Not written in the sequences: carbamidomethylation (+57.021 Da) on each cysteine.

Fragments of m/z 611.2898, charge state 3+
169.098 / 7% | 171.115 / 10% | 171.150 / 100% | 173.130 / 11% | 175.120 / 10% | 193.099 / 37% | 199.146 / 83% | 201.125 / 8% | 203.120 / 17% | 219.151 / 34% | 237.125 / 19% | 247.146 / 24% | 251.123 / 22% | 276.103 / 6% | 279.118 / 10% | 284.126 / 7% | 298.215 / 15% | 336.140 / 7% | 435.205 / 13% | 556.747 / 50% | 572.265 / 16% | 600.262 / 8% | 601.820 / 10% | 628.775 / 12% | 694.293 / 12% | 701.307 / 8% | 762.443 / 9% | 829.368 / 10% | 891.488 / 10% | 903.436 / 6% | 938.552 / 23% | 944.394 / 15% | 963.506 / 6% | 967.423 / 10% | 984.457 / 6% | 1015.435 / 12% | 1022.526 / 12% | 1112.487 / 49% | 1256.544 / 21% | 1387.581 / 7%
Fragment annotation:
y(3) +CQK	435.205
y(4) +H	572.265
y(5) +E	701.307
y(6) +Q	829.368
y(7) +D	944.394
y(8) +A	1015.435
y(9) +P	1112.487
y(9)^2	556.747
y(10)^2 +S	600.262
y(11) +G	1256.544
y(11)^2	628.775
y(12) +M	1387.581
y(12)^2	694.293
b(2) +VV	199.146
b(3) +V	298.215
a(2)	171.150
int(PA)	169.098
int(VF-28)	219.151
int(VF)	247.146
int(FM-28)	251.123
int(MGS)	276.103
int(FM)	279.118
int(PAD)	284.126
int(FMG)	336.140
Best candidate: VVVFMGSPADQEHCQK
Estimated confidence: 99%
PTMs: only the fixed ones | Formula: C78H122N22O25S2 | Intensity explained: 73% | Bond coverage: 12 of 15 | Observed mass: 1830.848 Da

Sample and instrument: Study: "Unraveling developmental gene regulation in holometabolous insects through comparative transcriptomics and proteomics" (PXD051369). Sampled organism(s): Bombyx mori. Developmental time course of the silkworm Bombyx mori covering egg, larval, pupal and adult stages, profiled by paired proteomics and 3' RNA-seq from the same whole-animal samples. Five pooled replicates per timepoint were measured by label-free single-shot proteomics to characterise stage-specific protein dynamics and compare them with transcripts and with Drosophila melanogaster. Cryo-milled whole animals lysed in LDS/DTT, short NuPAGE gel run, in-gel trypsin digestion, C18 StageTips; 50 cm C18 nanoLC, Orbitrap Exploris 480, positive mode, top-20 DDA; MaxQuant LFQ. The sample: material: whole animal; time: egg, freshly laid (white); stage: egg. Digestion protease: trypsin. For these measurements the instrument was Orbitrap Exploris 480 and fragmentation was done by HCD.